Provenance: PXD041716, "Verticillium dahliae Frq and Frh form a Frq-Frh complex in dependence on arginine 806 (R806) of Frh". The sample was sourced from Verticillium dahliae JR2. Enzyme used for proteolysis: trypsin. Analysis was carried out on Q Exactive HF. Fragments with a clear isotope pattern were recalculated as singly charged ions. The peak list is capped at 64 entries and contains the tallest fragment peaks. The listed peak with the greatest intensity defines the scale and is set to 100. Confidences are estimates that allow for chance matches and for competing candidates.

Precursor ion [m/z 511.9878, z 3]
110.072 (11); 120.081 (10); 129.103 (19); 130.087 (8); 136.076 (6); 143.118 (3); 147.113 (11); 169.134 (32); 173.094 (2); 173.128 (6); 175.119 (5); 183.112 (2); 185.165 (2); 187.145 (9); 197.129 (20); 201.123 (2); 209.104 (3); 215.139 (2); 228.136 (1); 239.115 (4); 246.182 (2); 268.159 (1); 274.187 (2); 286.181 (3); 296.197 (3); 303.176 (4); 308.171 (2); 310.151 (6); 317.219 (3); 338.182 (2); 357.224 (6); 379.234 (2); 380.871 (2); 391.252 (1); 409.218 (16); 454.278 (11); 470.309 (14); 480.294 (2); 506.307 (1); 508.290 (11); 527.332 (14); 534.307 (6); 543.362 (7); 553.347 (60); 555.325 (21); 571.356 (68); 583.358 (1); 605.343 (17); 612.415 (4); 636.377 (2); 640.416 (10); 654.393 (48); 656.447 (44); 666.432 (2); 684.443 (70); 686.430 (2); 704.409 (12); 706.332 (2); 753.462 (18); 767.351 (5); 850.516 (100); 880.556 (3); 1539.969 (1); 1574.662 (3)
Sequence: RVTLTLPVVTHAVK [firm, 99%]
Modified residues: none | Monoisotopic mass: 1532.9402 Da | Precursor mass error: +0.9 ppm | Share of listed intensity explained: 86% | Source protein: 6-phosphogluconolactonase (BJF96_g4411, A0A2J8CYH1) | Protein positions: 190-203 | Species: Verticillium dahliae | Observed mass: 1532.942 Da
Peak annotations:
- H immonium, 110.07
- y1-H2O, 129.10
- y1-NH3, 130.09
- y1, 147.11
- int(PV-CO), 169.13
- int(VT-CO), 173.13
- int(VT-H2O), 183.11
- int(TL-CO), 187.15
- int(PV), 197.13
- int(VT), 201.12
- int(HA), 209.10
- int(TL), 215.14
- int(TH), 239.12
- y2, 246.18
- b5 2+, 286.18
- int(PVV), 296.20
- int(HAV), 308.17
- int(THA), 310.15
- y3, 317.22
- int(VTH), 338.18
- b3, 357.22
- b7 2+, 391.25
- int(VTHA), 409.22
- y4, 454.28
- b4, 470.31
- precursor-NH3 3+, 506.31
- int(PVVTH), 534.31
- a5, 543.36
- b5-H2O, 553.35
- y5, 555.33
- b5, 571.36
- int(PVVTHA), 605.34
- y6-H2O, 636.38
- y6, 654.39
- a6, 656.45
- b6-H2O, 666.43
- b6, 684.44
- y7, 753.46
- y8, 850.52
- b8, 880.56